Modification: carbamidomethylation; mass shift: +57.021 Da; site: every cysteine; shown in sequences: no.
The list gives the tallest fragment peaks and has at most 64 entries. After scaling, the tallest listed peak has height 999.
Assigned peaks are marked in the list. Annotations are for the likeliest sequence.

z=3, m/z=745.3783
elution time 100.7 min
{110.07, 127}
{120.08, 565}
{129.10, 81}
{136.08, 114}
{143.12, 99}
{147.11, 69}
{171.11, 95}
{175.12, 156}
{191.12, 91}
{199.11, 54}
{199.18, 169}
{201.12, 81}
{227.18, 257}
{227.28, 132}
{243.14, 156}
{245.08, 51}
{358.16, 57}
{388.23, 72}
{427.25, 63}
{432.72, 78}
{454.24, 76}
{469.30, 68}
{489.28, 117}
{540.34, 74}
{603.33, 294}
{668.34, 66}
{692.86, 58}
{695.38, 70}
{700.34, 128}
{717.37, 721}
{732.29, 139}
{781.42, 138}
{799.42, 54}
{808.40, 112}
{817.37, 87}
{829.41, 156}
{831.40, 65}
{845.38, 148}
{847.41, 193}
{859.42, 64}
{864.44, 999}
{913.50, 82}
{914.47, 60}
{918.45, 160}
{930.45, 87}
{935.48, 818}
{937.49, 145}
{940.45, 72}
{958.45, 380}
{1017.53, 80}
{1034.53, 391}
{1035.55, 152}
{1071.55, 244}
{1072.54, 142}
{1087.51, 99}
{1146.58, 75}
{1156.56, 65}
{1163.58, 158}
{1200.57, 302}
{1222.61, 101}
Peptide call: unassigned

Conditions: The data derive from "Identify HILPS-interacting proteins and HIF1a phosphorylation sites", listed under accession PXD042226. The material is from Homo sapiens. Sample conditions: material: RNA pull-down eluate; treatment: bait: biotinylated antisense HILPS RNA (control). For digestion, trypsin was used. Instrument used: Q Exactive. Fragmentation used: HCD.